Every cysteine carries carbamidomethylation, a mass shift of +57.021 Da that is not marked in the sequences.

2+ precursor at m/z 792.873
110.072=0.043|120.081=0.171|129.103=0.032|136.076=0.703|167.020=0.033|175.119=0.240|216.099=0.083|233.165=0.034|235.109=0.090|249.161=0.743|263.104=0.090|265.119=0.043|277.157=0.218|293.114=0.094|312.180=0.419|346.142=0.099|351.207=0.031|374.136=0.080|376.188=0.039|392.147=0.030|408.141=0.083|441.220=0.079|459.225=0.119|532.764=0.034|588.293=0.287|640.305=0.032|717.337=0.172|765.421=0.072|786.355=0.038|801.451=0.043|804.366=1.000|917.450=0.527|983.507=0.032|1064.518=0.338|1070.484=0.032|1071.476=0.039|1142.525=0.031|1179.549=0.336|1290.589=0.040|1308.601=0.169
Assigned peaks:
175.12,y1
312.18,y2
441.22,y3
588.29,y4
717.34,y5
804.37,y6
917.45,y7
459.23,y7^2
1064.52,y8
532.76,y8^2
1179.55,y9
1308.60,y10
277.16,b2
786.36,y6-H2O
1290.59,y10-H2O
249.16,a2
235.11,internal N[Deamidated]F-CO
263.10,internal N[Deamidated]F
265.12,internal YE-CO
293.11,internal YE
374.14,internal EN[Deamidated]F-H2O
376.19,internal N[Deamidated]FI
392.15,internal EN[Deamidated]F
408.14,internal YEN[Deamidated]
110.07,imm(H)
120.08,imm(F)
136.08,imm(Y)
Hits:
#1 LYEN[Deamidated]FISEFEHR (99%)
Modified residues: deamidation on N4 | Elemental formula: C73H101N17O23 | Monoisotopic mass: 1583.7256 Da | Explained intensity: 91% | Bond coverage: 10 of 11 | Source protein: 26S proteasome non-ATPase regulatory subunit 13 (PSMD13, Q9UNM6) | Residues: 59-70 | Species: Homo sapiens

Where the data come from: The material is from Homo sapiens. Protease for the digest: trypsin. Fragmented by HCD.